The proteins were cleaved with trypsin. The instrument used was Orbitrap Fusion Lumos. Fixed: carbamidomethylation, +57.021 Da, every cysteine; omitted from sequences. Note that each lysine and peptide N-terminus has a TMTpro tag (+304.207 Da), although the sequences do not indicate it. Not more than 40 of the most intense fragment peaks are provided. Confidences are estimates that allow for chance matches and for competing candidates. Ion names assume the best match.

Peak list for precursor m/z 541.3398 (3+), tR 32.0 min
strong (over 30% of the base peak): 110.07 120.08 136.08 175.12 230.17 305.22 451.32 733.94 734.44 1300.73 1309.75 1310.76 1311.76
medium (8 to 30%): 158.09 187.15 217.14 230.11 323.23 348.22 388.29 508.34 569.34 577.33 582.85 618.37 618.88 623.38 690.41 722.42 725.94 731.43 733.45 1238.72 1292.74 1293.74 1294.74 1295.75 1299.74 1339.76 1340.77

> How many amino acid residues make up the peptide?
8 residues in total.

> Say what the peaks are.
175.12 -> y1 +R, 722.42 -> y6, 582.85 -> b4++, 618.37 -> b5++ +A, 158.09 -> y1-NH3, 136.08 -> imm(Y), 305.22 -> whole tag, 618.88 -> b5++ isotope

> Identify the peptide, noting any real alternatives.
KYTYALVR (high, 98%)

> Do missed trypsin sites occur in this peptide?
Yes, 1: after K1.

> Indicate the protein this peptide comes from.
UBX domain-containing protein 6 (Ubxn6, Q99PL6), residues 333 to 340.